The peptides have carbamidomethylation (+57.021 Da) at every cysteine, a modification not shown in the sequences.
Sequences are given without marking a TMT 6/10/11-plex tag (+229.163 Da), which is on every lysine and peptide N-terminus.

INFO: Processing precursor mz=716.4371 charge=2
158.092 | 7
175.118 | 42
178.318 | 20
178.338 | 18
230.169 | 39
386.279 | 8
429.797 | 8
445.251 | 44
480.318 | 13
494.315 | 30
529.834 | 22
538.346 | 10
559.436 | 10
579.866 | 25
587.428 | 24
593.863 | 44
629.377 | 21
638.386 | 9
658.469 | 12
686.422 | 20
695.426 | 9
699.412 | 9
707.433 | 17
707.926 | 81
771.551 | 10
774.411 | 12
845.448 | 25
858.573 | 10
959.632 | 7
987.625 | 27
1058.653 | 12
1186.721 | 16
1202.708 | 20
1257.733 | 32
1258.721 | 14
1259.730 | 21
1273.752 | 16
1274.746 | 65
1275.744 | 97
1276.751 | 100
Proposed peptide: KALSEAQAR - firm
Mods: only the fixed ones
Intensity explained: 51%
Bond coverage: 8 of 8
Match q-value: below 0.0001
From protein: Serine/threonine-protein kinase N2 (PKN2, Q16513)
Position in protein: 252-260
Taxon: Homo sapiens
Neutral mass: 1430.860 Da
Stretches of unproven order: none
Fragment annotation: 158.092 (y1-NH3); 175.118 (y1); 230.169 (tag ion); 429.797 (b4 2+); 445.251 (y4); 494.315 (b5 2+); 529.834 (b6 2+); 559.436 (a1); 587.428 (b1); 593.863 (b7 2+); 629.377 (b8 2+); 658.469 (b2); 707.433 (precursor-H2O 2+); 707.926 (precursor-NH3 2+); 771.551 (b3); 774.411 (y7); 845.448 (y8); 858.573 (b4); 959.632 (a5); 987.625 (b5); 1058.653 (b6); 1186.721 (b7)

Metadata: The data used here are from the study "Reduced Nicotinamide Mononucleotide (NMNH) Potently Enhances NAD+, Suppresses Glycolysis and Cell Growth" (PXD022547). Sampled organism(s): Homo sapiens. Experimental condition: material: cultured cells. Digestion of the proteins employed trypsin. Mass spectrometer: Orbitrap Fusion Lumos. Fragmentation method: HCD.